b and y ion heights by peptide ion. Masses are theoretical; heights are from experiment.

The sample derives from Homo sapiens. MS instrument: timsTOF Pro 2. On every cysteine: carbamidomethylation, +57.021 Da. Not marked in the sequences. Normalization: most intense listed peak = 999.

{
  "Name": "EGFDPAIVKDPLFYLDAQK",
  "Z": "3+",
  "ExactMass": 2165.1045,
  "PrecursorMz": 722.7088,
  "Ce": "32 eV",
  "mz_array": [334.140, 346.208, 369.195, 442.729, 449.167, 461.235, 536.769, 546.219, 547.798, 574.320, 605.311, 617.257, 641.838, 669.359, 718.893, 730.341, 737.383, 775.435, 859.480, 884.451, 916.993, 990.527, 997.535, 1019.038, 1072.531, 1094.588, 1209.615, 1337.710, 1436.778, 1549.862],
  "intensity_array": [224, 336, 93, 486, 224, 271, 430, 336, 532, 420, 999, 215, 401, 439, 224, 205, 700, 411, 756, 607, 560, 299, 345, 233, 103, 93, 243, 271, 224, 205],
  "ion": ["b3", "y3", "y6^2", "y7^2", "b4", "y4", "b10^2", "b5", "y9^2", "y5", "y10^2", "b6", "b12^2", "y11^2", "y12^2", "b7", "y6", "y13^2", "y15^2", "y7", "y16^2", "y17^2", "y8", "y18^2", "b10", "y9", "y10", "y11", "y12", "y13"]
}

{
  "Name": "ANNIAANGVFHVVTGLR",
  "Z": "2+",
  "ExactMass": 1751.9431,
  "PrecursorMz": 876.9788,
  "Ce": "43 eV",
  "mz_array": [446.272, 484.251, 669.331, 1084.626, 1269.706],
  "intensity_array": [695, 869, 500, 217, 999],
  "ion": ["y4", "b5", "b7", "y10", "y12"]
}

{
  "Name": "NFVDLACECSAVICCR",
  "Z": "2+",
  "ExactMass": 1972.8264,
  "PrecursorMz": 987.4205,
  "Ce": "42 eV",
  "mz_array": [262.119, 361.187, 476.214, 495.180, 608.264, 660.335, 778.370, 1154.475, 1366.577, 1613.654],
  "intensity_array": [999, 280, 613, 173, 693, 160, 506, 533, 386, 586],
  "ion": ["b2", "b3", "b4", "y3", "y4", "b6", "y6", "y9", "b12", "y13"]
}